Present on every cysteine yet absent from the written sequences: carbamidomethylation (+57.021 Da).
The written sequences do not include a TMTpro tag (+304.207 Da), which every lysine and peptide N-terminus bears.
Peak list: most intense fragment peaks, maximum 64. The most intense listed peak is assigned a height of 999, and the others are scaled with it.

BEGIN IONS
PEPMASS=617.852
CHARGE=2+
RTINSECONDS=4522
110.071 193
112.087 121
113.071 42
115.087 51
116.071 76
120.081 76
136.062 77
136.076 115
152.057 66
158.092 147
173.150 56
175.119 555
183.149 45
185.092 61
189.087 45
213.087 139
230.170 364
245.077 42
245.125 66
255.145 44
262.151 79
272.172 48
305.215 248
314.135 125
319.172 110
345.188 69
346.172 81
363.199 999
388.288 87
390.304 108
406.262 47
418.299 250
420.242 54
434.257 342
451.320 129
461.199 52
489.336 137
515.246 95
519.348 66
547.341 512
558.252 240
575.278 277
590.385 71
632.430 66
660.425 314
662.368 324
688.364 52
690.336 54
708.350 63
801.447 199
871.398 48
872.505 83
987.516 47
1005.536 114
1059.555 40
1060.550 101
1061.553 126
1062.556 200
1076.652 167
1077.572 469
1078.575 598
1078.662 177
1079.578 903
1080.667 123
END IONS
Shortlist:
1. ELIPDTSR (99%)
Modified residues: only the fixed ones; Formula: C47[13C]7H92N12[15N]2O18; Calculated mass: 1233.6890 Da; Matched intensity: 44%; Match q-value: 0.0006; Protein: Nuclear cap-binding protein subunit 3 (NCBP3, Q53F19); Location: 58-65; Taxon: Homo sapiens; Neutral mass: 1233.689 Da; Residues the ladder does not order: P4-D5
Fragment assignments: 175.119 [y1], 262.151 [y2], 363.199 [y3], 575.278 [y5], 688.364 [y6], 801.447 [y7], 434.257 [b1], 547.341 [b2], 660.425 [b3], 872.505 [b5], 158.092 [y1-NH3], 245.125 [y2-NH3], 345.188 [y3-H2O], 346.172 [y3-NH3], 461.199 [y4-NH3], 558.252 [y5-NH3], 406.262 [a1], 519.348 [a2], 632.430 [a3], 314.135 [int(PDT)], 112.087 [Imm-R-NH3], 305.215 [whole tag]

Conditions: Material from Homo sapiens was analysed. Proteins were subjected to digestion with trypsin. Mass spectrometer: Orbitrap Exploris 480. Fragmentation method: HCD.